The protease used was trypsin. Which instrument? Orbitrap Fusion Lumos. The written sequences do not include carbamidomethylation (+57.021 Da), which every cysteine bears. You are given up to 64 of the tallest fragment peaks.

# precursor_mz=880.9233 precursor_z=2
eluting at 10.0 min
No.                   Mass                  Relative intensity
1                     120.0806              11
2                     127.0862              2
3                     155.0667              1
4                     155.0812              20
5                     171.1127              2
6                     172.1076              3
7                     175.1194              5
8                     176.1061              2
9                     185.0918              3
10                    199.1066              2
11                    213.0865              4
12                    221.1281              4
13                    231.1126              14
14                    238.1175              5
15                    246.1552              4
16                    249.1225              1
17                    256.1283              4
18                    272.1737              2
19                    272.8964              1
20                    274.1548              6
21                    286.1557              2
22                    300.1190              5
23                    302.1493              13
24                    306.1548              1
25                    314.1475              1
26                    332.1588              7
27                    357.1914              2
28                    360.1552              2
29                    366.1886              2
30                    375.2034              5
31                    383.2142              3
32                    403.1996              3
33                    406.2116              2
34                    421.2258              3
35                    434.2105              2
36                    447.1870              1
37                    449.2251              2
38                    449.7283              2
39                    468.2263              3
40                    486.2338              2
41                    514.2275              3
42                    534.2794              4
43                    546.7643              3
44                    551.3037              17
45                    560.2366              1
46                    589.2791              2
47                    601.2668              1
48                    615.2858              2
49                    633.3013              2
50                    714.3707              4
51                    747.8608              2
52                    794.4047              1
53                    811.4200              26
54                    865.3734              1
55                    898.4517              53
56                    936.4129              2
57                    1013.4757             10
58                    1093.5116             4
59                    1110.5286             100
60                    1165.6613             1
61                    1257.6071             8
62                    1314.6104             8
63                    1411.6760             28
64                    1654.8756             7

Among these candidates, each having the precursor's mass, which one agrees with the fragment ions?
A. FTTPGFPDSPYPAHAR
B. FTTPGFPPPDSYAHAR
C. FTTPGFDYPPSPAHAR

FTTPGFPDSPYPAHAR, labeled A.

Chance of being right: 0.99
Peak assignments: 120.0806 is imm F, 127.0862 is internal-PG-CO, 155.0812 is internal-PG, 171.1127 is internal-TP-CO, 175.1194 is y1, 185.0918 is internal-SP, 199.1066 is internal-TP, 213.0865 is internal-PD, 221.1281 is a2, 231.1126 is b2-H2O, 238.1175 is internal-TPG-H2O, 246.1552 is y2, 249.1225 is b2, 256.1283 is internal-TPG, 300.1190 is internal-PDS, 302.1493 is internal-PGF, 306.1548 is internal-PAH, 332.1588 is b3-H2O, 360.1552 is internal-FPD, 366.1886 is y3-NH3, 383.2142 is y3, 403.1996 is internal-TPGF, 447.1870 is internal-FPDS, 449.7283 is y8^2, 486.2338 is b5-H2O, 514.2275 is internal-PGFPD, 534.2794 is y5-NH3, 546.7643 is y10-H2O^2, 551.3037 is y5, 560.2366 is internal-PDSPY, 633.3013 is b6-H2O, 714.3707 is y6, 747.8608 is y14-H2O^2, 811.4200 is y7, 898.4517 is y8, 1013.4757 is y9, 1093.5116 is y10-NH3, 1110.5286 is y10, 1257.6071 is y11, 1314.6104 is y12, 1411.6760 is y13